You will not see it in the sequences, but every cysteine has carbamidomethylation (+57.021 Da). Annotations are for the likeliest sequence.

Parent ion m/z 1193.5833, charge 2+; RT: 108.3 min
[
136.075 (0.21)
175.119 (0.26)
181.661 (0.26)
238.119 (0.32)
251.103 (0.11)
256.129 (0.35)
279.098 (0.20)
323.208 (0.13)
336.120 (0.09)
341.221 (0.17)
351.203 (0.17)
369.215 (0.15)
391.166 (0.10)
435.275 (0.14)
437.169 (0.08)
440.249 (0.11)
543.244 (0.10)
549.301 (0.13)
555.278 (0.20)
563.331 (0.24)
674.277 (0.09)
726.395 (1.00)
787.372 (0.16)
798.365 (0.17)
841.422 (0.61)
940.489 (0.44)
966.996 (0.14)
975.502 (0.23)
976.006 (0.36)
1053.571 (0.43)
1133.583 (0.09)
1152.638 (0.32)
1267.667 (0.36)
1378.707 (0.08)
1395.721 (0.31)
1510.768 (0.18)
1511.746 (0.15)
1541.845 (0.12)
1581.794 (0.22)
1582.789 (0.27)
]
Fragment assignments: 175.119 = y1, 435.275 = y3, 563.331 = y5, 726.395 = y6, 841.422 = y7, 940.489 = y8, 1053.571 = y9, 1152.638 = y10, 1267.667 = y11, 1395.721 = y12, 1510.768 = y13, 1581.794 = y14, 975.502 = y18²⁺, 279.098 = b2, 336.120 = b3, 437.169 = b4, 1378.707 = y12-NH3, 966.996 = y18-NH3²⁺, 674.277 = b7-H2O, 787.372 = b8-H2O, 251.103 = a2, 238.119 = int(GTP-H2O), 256.129 = int(GTP), 369.215 = int(PGTI), 440.249 = int(PGTIA), 555.278 = int(PGTIAD), 136.075 = Imm-Y, 976.006 = y18²⁺+i, 1582.789 = y14+i
Possible peptides:
1. YDGTPGTIADQDVLVDYGAFLR	99%
Modified residues: none
Formula: C107H160N26O36
Calculated monoisotopic mass: 2385.1489 Da
Bond coverage: 15 of 21
From protein: Probable phosphomannomutase PmmA (PMM) (Phosphomannose mutase) (pmmA, O86374)
Residues: 144-165
Neutral mass: 2385.152 Da
Order not fixed by the main ion series: Y1-D2, P5-I8, G18-A19, F20-L21

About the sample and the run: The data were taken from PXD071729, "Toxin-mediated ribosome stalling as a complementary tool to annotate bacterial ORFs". Material from Mycobacterium tuberculosis H37Rv was analysed. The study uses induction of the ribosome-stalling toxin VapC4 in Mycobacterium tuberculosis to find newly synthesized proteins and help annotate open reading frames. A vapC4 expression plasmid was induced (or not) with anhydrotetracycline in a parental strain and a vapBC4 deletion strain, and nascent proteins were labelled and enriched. Protease for the digest: trypsin. Data were collected on Orbitrap Eclipse.